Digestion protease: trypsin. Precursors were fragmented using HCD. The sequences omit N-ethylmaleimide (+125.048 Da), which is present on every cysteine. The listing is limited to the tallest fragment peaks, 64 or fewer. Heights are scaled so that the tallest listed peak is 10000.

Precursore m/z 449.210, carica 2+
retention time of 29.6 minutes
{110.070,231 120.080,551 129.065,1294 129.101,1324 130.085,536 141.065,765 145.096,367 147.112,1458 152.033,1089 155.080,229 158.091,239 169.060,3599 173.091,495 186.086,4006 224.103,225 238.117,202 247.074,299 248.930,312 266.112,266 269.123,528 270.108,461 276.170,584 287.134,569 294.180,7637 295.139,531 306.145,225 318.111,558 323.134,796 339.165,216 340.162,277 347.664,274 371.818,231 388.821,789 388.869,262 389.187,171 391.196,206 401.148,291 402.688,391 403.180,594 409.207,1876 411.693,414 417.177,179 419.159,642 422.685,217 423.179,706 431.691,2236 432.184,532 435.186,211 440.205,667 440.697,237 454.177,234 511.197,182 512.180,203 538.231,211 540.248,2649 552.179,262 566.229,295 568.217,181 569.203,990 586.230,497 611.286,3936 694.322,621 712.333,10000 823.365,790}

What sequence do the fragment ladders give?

The precursor is at m/z 449.210, its charge is 2+, and its neutral mass is 896.405 Da.

Beginning at water plus a proton (19.018), read the y ions from the C-terminus:
y1 147.112: +128.094 = K
y2 294.180: +147.068 = F
y3 409.207: +115.027 = D
y4 540.248: +131.041 = M
y5 611.286: +71.038 = A
y6 712.333: +101.047 = T
Delta mass, final y ion to intact peptide (MH+): 185.08 = a gap, perhaps A + N, or G + Q

The b series is read from the N-terminus and starts from a proton (1.007):
b2 186.086: +185.079 = a gap, perhaps A + N, or G + Q
b3 287.134: +101.048 = T

The steps fix [gap 185.079]TAMDFK, where a mass stands for residues that they leave open.

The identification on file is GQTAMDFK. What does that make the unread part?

185.079 = GQ (calculated 185.080)
Calculated mass 896.406 Da; observed 896.405 Da.

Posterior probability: 99%
Fragment annotation:
147.112,y1
294.180,y2
409.207,y3
540.248,y4
611.286,y5
306.145,y5^2
712.333,y6
186.086,b2
287.134,b3
129.101,y1-H2O
130.085,y1-NH3
276.170,y2-H2O
391.196,y3-H2O
694.322,y6-H2O
347.664,y6-H2O^2
823.365,y7-NH3
411.693,y7-H2O^2
169.060,b2-NH3
269.123,b3-H2O
270.108,b3-NH3
340.162,b4-H2O
586.230,b6-H2O
158.091,a2
440.205,prec-H2O^2
440.697,prec-NH3^2
145.096,int TA-CO
155.080,int TA-H2O
173.091,int TA
247.074,int MD
318.111,int AMD
419.159,int TAMD
120.080,Imm-F